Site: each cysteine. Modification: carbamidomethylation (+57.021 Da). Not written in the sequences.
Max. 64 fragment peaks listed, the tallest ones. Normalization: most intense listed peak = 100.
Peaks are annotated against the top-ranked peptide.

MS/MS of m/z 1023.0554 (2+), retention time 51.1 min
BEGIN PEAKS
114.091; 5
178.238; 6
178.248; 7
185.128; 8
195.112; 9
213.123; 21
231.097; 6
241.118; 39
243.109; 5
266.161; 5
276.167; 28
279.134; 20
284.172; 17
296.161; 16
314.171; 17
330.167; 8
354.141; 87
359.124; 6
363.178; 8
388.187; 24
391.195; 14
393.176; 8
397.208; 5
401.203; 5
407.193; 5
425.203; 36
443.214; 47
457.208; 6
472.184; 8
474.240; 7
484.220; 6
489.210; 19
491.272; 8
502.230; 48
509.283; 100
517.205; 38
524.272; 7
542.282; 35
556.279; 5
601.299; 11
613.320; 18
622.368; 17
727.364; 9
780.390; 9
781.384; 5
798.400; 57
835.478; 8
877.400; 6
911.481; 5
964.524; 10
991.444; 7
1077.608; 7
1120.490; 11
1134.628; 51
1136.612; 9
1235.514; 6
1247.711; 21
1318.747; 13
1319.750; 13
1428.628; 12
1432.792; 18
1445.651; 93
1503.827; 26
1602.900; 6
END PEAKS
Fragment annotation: 114.091 = a_1, 185.128 = a_2, 195.112 = b_2-H2O, 213.123 = b_2, 231.097 = int TE, 266.161 = y_2-H2O, 284.172 = y_2, 296.161 = b_3-H2O, 314.171 = b_3, 330.167 = int TEV, 363.178 = int PQH, 401.203 = int ATEV, 425.203 = b_4-H2O, 443.214 = b_4, 491.272 = y_4-H2O, 509.283 = y_4, 524.272 = b_5-H2O, 542.282 = b_5, 613.320 = b_6, 622.368 = y_5, 727.364 = b_7, 780.390 = b_8-H2O, 798.400 = b_8, 835.478 = y_7, 911.481 = b_9, 964.524 = y_8, 1077.608 = y_9, 1134.628 = y_10, 1247.711 = y_11, 1318.747 = y_12, 1319.750 = y_12 isotope, 1432.792 = y_13, 1503.827 = y_14, 1602.900 = y_15
Call: (ac)-VATEVANAIGLENVLPQHK - strong, 85%
Modified residues: acetylation on the N-terminus
Elemental formula: C90H149N25O29
Precursor error: +0.5 ppm
Explained intensity: 54%
Backbone bonds with an ion: 14 of 18
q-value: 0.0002
Protein match: Ribosomal RNA small subunit methyltransferase G (rsmG, A0A2G8I8A8)
Residues: 103-121
Organism: Prevotella intermedia
Observed mass: 2044.096 Da
Order not fixed by the main ion series: V1-A2, N13-V14, P16-Q17, H18-K19

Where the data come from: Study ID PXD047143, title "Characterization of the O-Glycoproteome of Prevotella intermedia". The sample originates from Prevotella intermedia ATCC 25611 = DSM 20706. Experimental condition: strain: ATCC 25611. The digest was prepared with trypsin. Precursors were fragmented using HCD; instrument: Orbitrap Fusion Lumos.